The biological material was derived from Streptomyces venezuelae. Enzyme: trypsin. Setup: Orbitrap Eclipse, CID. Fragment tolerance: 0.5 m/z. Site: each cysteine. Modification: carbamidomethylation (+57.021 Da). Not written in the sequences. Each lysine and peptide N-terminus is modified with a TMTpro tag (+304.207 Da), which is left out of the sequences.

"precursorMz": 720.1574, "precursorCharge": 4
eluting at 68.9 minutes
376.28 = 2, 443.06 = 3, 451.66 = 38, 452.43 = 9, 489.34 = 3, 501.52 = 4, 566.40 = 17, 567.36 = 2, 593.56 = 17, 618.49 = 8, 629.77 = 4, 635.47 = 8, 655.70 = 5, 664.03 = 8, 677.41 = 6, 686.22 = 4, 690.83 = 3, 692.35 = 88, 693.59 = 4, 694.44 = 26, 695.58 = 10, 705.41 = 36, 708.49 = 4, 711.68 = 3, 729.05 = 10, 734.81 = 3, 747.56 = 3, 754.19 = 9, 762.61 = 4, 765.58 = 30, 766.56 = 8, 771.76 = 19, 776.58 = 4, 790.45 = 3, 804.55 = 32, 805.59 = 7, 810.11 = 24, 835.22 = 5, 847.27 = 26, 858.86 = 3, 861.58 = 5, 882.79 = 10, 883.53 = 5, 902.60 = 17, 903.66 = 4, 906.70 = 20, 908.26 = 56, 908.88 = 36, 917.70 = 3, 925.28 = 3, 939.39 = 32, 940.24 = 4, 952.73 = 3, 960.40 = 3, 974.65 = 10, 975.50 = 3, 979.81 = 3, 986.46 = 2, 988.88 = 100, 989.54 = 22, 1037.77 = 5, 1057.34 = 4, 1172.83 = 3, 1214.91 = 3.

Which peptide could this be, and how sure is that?
ALEADGIPVRPGPDALVHAQDK
Assignment confidence: secure, 99%

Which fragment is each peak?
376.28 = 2 b1, 443.06 = 3 none, 451.66 = 38 none, 452.43 = 9 none, 489.34 = 3 b2, 501.52 = 4 y6++, 566.40 = 17 y2, 567.36 = 2 y2 M+1, 593.56 = 17 y8++, 618.49 = 8 b3, 629.77 = 4 none, 635.47 = 8 y15+++, 655.70 = 5 none, 664.03 = 8 b10++, 677.41 = 6 none, 686.22 = 4 none, 690.83 = 3 none, 692.35 = 88 y17+++, 693.59 = 4 none, 694.44 = 26 y3, 695.58 = 10 y3 M+1, 705.41 = 36 b18+++, 708.49 = 4 none, 711.68 = 3 none, 729.05 = 10 b19+++, 734.81 = 3 none, 747.56 = 3 y4-H2O, 754.19 = 9 y19+++, 762.61 = 4 none, 765.58 = 30 y4, 766.56 = 8 y4 M+1, 771.76 = 19 b20+++, 776.58 = 4 none, 790.45 = 3 none, 804.55 = 32 b5, 805.59 = 7 b5 M+1, 810.11 = 24 b21+++, 835.22 = 5 none, 847.27 = 26 b14++, 858.86 = 3 none, 861.58 = 5 b6, 882.79 = 10 b15++, 883.53 = 5 none, 902.60 = 17 y5, 903.66 = 4 y5 M+1, 906.70 = 20 none, 908.26 = 56 none, 908.88 = 36 none, 917.70 = 3 none, 925.28 = 3 none, 939.39 = 32 b16++, 940.24 = 4 none, 952.73 = 3 y15++, 960.40 = 3 none, 974.65 = 10 b7, 975.50 = 3 b7 M+1, 979.81 = 3 none, 986.46 = 2 none, 988.88 = 100 b17++, 989.54 = 22 none, 1037.77 = 5 y17++, 1057.34 = 4 b18++, 1172.83 = 3 none, 1214.91 = 3 none.